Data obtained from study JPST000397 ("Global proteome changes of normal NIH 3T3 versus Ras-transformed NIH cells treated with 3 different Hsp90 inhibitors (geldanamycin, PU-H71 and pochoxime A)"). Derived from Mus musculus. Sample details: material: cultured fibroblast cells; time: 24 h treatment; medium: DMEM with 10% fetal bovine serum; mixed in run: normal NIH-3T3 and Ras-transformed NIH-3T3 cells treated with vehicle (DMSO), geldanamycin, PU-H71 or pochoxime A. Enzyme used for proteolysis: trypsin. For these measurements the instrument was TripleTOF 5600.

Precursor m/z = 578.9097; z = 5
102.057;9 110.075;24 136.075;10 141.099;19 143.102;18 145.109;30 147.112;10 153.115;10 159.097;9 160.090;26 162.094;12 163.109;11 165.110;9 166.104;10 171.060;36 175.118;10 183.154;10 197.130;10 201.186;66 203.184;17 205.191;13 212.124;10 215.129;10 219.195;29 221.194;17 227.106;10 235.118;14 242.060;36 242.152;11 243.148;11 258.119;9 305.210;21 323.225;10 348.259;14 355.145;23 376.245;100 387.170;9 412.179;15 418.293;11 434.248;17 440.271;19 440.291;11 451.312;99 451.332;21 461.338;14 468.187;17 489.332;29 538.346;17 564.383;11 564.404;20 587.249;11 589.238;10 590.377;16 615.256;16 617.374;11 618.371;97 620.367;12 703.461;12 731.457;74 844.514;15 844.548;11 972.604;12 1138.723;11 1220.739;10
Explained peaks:
m/z 451.312: y1
m/z 564.404: y2
m/z 376.245: b1
m/z 489.332: b2
m/z 618.371: b3
m/z 731.457: b4
m/z 844.548: b5
m/z 972.604: b6
m/z 348.259: a1
m/z 461.338: a2
m/z 590.377: a3
m/z 703.461: a4
m/z 412.179: int PENA
m/z 305.210: tag ion
Possible peptides: {"[iTRAQ8plex]-AIELLQEFSDQHPENAAEIK[iTRAQ8plex]": "very likely, 90%"}
PTMs: an iTRAQ 8-plex tag on the N-terminus and an iTRAQ 8-plex tag on K20
Formula: C114[13C]14H204N32[15N]2O41
Calculated mass: 2889.5334 Da
Error: -7.3 ppm
Matched intensity: 40%
Source protein: Signal recognition particle subunit SRP72 (Srp72, F8VQC1)
Location: 357-376
Organism: Mus musculus
Neutral mass: 2889.512 Da
Order not fixed by the main ion series: E7-E18